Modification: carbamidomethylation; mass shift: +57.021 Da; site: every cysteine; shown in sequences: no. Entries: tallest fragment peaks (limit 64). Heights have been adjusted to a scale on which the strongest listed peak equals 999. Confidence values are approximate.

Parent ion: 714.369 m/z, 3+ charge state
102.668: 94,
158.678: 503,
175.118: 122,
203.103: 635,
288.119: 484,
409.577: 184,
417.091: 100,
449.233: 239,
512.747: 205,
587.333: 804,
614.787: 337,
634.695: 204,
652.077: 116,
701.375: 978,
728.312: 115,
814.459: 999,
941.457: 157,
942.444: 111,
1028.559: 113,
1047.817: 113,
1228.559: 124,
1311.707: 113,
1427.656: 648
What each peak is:
m/z 175.118: y1
m/z 587.333: y5
m/z 701.375: y6
m/z 814.459: y7
m/z 1028.559: y9
m/z 941.457: b9
m/z 1228.559: b12
m/z 614.787: b12++
m/z 728.312: b7-NH3
m/z 512.747: b10-H2O++
m/z 288.119: internal TAD
Best candidate: EAGTKEEPVTADVINPMALR - 90%
Explained intensity: 59%
Source protein: U4/U6.U5 tri-snRNP-associated protein 1 (SART1, O43290)
Taxon: Homo sapiens
Measured neutral mass: 2140.085 Da

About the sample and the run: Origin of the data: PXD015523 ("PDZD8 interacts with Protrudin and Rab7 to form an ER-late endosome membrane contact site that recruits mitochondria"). Taxonomy: Homo sapiens. DSP-crosslinked HCT116 lysates; antibody pull-down on protein G magnetic beads, on-column trypsin digestion, C18 StageTips; 50 cm PepMap column, 140 min gradient, Q Exactive Plus, data-dependent top-10 HCD; MaxQuant/Andromeda peak lists. Sample conditions: strain: HCT116; material: cells; treatment: DSP crosslinking; extract: immunoprecipitation, on-bead tryptic digest. Protease: trypsin. Run on Q Exactive Plus. Multiply charged fragments may be listed at their singly charged m/z, since the data were charge-deconvoluted.